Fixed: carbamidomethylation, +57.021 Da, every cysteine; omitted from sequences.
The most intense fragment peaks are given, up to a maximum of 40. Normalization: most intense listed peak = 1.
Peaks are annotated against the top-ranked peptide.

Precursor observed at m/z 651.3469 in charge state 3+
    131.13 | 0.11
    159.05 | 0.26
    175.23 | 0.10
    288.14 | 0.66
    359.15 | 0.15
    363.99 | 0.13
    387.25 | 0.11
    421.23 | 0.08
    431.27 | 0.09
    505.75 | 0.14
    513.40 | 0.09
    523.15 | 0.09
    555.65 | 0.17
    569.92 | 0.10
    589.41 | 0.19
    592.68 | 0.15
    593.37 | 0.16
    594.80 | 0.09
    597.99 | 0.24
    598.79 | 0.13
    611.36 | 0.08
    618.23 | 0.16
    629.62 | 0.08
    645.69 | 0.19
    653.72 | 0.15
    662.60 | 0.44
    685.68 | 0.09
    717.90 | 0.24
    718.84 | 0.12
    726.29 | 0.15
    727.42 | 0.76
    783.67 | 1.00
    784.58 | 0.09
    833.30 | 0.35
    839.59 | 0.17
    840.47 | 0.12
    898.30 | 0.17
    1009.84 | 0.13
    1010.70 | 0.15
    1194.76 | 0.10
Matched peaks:
m/z 783.67: y(13)++
m/z 288.14: b(3)
m/z 662.60: y(11)++
m/z 833.30: y(14)++
m/z 717.90: y(12)-H2O++
m/z 597.99: y(10)++
m/z 645.69: p-H2O+++
m/z 589.41: y(4)
m/z 839.59: y(6)
m/z 726.29: y(5)
m/z 359.15: a(4)
m/z 505.75: y(8)++
m/z 363.99: y(5)++
m/z 1009.84: y(8)
m/z 840.47: y(6) isotope
m/z 387.25: b(4)
m/z 131.13: a(2)
m/z 1194.76: y(10)
m/z 175.23: y(1)
m/z 611.36: b(6)-H2O
Hits:
* TGEVLEEGKGLIHEVWR (near certain)
Bonds covered: 9 of 16
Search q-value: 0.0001
Neutral mass: 1951.019 Da
Order not fixed by the main ion series: T1-E3, L5-E6, G8-K9, G10-L11, E14-W16

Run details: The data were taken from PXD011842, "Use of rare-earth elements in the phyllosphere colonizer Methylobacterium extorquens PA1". Sample source (organism): Methylorubrum extorquens PA1. Sample details: strain: PA1; material: bacterial cells; setting: in planta (Arabidopsis thaliana phyllosphere). Protease: trypsin. The peptide ions were fragmented by HCD; the mass spectrometer was Orbitrap Fusion. The fragment scans are low resolution (about ±0.5 m/z).